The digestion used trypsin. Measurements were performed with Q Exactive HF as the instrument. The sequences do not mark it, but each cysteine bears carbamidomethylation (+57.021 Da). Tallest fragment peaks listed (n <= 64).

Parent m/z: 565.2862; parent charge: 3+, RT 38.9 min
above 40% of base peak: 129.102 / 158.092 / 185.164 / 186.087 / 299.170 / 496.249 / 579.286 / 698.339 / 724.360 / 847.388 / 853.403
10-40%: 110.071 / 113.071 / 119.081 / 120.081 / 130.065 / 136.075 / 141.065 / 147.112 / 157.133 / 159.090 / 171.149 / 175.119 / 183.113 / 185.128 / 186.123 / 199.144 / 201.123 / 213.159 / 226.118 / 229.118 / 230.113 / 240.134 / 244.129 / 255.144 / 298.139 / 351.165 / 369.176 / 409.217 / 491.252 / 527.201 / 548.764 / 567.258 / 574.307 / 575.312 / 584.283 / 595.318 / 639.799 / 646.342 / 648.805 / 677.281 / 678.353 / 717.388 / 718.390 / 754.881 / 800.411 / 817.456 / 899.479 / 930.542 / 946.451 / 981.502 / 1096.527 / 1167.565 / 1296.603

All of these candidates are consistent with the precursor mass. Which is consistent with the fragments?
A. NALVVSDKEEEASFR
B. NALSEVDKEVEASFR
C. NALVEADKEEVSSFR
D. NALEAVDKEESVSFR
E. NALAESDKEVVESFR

Candidate C. Number of matched b and y ions: 8 for A, 6 for B, 18 for C, 13 for D and 6 for E.

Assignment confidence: high, 99%
Assigned peaks: 120.081 -> imm. F, 157.133 -> internal-AL-CO, 158.092 -> a2, 175.119 -> y1, 185.128 -> internal-AL, 185.164 -> internal-LV-CO, 186.087 -> b2, 201.123 -> internal-VE-CO, 213.159 -> internal-LV, 229.118 -> internal-VE, 244.129 -> internal-DK, 299.170 -> b3, 409.217 -> y3, 491.252 -> y8++, 496.249 -> y4, 548.764 -> y9++, 584.283 -> y10++, 595.318 -> y5, 639.799 -> y11-H2O++, 648.805 -> y11++, 698.339 -> y12++, 724.360 -> y6, 754.881 -> y13++, 853.403 -> y7, 981.502 -> y8, 1096.527 -> y9, 1167.565 -> y10, 1296.603 -> y11